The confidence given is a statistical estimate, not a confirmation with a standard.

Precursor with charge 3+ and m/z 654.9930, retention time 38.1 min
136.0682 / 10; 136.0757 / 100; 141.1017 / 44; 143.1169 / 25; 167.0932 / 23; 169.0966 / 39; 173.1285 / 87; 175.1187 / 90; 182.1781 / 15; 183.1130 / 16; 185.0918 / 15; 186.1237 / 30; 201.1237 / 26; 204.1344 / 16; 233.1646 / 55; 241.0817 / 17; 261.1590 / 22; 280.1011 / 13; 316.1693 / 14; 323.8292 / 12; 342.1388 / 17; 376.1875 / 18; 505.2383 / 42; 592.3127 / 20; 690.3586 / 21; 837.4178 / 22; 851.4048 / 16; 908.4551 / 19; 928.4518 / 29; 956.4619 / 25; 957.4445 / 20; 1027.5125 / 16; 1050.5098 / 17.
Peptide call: SLSDRFSYVAFK(cam)TNDR 40%
Fragment matches: 175.1187 [y1+]; 505.2383 [y4+]; 690.3586 [y5+]; 837.4178 [y6+]; 908.4551 [y7+]; 201.1237 [b2+]; 956.4619 [b8+]; 183.1130 [b2-H2O+]; 173.1285 [a2+]; 928.4518 [a8+]; 136.0757 [Imm-Y]

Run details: The digesting enzyme was trypsin. Fragmentation mode: HCD.